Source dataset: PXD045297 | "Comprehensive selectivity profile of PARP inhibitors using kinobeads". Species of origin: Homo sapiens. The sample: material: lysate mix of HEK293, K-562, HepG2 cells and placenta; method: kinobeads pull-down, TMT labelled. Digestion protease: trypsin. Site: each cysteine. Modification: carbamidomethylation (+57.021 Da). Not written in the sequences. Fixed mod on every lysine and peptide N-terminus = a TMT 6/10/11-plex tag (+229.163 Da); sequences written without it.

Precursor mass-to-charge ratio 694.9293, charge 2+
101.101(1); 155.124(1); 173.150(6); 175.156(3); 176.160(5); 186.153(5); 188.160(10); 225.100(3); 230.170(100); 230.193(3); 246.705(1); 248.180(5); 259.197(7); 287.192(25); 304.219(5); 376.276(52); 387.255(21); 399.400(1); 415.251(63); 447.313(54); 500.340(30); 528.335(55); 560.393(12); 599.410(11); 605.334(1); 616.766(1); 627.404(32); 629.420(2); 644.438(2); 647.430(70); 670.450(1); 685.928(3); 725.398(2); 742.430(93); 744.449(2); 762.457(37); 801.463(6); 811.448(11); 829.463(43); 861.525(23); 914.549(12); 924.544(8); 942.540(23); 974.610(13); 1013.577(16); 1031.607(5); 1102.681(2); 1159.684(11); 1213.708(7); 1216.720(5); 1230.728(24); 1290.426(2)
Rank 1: GQLVDSIAK (almost certain)
Molecular formula: C56[13C]8H111N13[15N]2O18 | Calculated mass: 1387.8441 Da | Protein's organism: Homo sapiens | Precursor neutral mass: 1387.844 Da | Stretches of unproven order: none
Explained peaks: {"230.170": "tag ion", "742.430": "b5+", "647.430": "y4+", "415.251": "b2+", "528.335": "b3+", "447.313": "y2+", "376.276": "y1+", "829.463": "b6+", "762.457": "y5+", "627.404": "b4+", "500.340": "a3+", "287.192": "b1+", "942.540": "b7+", "861.525": "y6+", "387.255": "a2+", "1013.577": "b8+", "974.610": "y7+", "914.549": "a7+", "560.393": "y3+", "811.448": "b6-H2O+", "599.410": "a4+", "924.544": "b7-H2O+", "259.197": "a1+", "801.463": "a6+", "685.928": "parent-H2O++", "725.398": "b5-NH3+", "744.449": "y5-H2O+", "629.420": "y4-H2O+"}